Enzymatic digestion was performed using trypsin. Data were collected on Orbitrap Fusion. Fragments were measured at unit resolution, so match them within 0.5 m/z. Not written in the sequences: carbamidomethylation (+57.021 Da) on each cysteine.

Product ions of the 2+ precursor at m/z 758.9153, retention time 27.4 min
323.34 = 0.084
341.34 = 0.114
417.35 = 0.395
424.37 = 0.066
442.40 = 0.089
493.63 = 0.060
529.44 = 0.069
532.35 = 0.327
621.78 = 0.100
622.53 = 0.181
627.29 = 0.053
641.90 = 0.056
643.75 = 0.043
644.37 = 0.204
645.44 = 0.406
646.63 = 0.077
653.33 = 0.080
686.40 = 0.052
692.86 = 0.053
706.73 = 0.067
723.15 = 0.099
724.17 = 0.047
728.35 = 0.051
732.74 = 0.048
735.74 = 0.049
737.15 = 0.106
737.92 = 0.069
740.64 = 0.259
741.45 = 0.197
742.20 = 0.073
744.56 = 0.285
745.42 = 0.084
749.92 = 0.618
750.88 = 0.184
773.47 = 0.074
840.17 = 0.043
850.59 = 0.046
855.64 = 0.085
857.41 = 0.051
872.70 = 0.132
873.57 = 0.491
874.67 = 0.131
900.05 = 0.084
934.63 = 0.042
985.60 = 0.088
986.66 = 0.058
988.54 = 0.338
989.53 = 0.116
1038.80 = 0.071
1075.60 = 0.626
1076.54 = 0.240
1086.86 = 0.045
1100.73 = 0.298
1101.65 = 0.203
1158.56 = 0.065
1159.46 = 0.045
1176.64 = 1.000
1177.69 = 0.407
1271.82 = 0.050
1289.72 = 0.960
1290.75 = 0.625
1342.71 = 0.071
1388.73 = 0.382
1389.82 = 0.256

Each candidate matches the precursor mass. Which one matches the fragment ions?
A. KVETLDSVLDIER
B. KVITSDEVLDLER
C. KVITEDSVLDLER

Answer: B

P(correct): 0.99
Labelled peaks: {"y_3": 417.35, "y_4": 532.35, "y_5": 645.44, "y_6": 744.56, "y_7": 873.57, "y_8": 988.54, "y_9": 1075.60, "y_10": 1176.64, "y_11": 1289.72, "y_12": 1388.73, "b_3": 341.34, "b_4": 442.40, "b_5": 529.44, "b_6": 644.37, "b_7": 773.47, "b_9": 985.60, "b_10": 1100.73, "b_12": 1342.71, "y_10-18": 1158.56, "y_11-18": 1271.82, "b_3-18": 323.34, "b_4-18": 424.37, "precursor-18^2": 749.92, "y_5 13C": 646.63, "y_6 13C": 745.42, "y_7 13C": 874.67, "b_9 13C": 986.66, "y_8 13C": 989.53, "y_9 13C": 1076.54, "b_10 13C": 1101.65, "y_10-18 13C": 1159.46, "y_10 13C": 1177.69, "y_11 13C": 1290.75, "y_12 13C": 1389.82}